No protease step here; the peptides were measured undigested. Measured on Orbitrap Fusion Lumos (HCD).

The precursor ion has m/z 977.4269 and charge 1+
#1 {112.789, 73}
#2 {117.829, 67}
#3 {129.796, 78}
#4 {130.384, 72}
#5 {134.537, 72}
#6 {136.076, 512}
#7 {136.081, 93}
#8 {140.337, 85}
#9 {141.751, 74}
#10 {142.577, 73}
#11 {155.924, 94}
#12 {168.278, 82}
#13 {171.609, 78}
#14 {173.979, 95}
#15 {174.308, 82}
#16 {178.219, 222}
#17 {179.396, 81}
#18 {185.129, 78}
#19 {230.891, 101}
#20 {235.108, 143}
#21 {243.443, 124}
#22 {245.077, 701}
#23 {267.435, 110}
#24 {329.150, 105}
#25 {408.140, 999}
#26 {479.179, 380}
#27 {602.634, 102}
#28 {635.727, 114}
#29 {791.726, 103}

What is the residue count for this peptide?
Length: 8 residues.

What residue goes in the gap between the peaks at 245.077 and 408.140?
The gap amounts to 163.063; the matching residue is tyrosine (Y) at residue mass 163.063.

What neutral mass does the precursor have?
976.420 Da, i.e. (m/z − 1.00728) × 1.

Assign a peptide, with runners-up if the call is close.
1) DEYAIGYF (99%)

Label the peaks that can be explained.
* 408.14 = b3
* 245.08 = b2
* 136.08 = immonium Y
* 479.18 = b4
* 235.11 = int(YA)
* 329.15 = y2
* 185.13 = int(AI)